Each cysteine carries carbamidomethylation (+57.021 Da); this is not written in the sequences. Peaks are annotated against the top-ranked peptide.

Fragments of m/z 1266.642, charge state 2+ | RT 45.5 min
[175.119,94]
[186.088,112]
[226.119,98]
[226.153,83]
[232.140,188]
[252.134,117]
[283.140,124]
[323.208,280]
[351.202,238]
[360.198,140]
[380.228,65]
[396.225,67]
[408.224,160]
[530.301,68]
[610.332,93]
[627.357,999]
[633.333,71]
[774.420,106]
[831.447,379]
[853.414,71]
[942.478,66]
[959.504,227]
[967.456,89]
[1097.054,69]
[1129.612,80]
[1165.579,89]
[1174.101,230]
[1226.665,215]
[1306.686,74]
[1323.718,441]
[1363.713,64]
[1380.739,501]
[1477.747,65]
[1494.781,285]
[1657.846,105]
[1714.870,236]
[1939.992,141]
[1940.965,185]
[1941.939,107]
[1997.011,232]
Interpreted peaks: y1+ 175.119, y2+ 232.140, y3+ 360.198, y5+ 530.301, y6+ 627.357, y7+ 774.420, y8+ 831.447, y9+ 959.504, y11+ 1129.612, y12+ 1226.665, y13+ 1323.718, y14+ 1380.739, y15+ 1494.781, y16+ 1657.846, y17+ 1714.870, y19+ 1939.992, y20+ 1997.011, y22++ 1097.054, y24++ 1174.101, b2+ 186.088, b3+ 283.140, y6-NH3+ 610.332, y9-NH3+ 942.478, y13-NH3+ 1306.686, y14-NH3+ 1363.713, y15-NH3+ 1477.747, y24-NH3++ 1165.579, QP internal 226.119, PGP internal 252.134, PGPV internal 351.202, PGLQ internal 396.225, PGPVG internal 408.224
ID: GQPGPVGPQGYNGPPGLQGFPGLQGR
Estimated confidence: 99%
Modifications: none | Chemical formula: C113H170N34O33 | Calculated monoisotopic mass: 2531.2670 Da | Explained intensity: 87% | Bond coverage: 20 of 25 | Protein's organism: Homo sapiens | Measured neutral mass: 2531.269 Da | Order not fixed by the main ion series: G1-Q2, P5-V6, P8-Q9, G16-L17, G22-L23

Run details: Sample: Homo sapiens. Experimental condition: health: Merkel cell carcinoma; material: extracellular vesicles (exosomes) from cell culture; strain: MCC13. Proteolysis was carried out with trypsin. MS2 fragmentation method: HCD.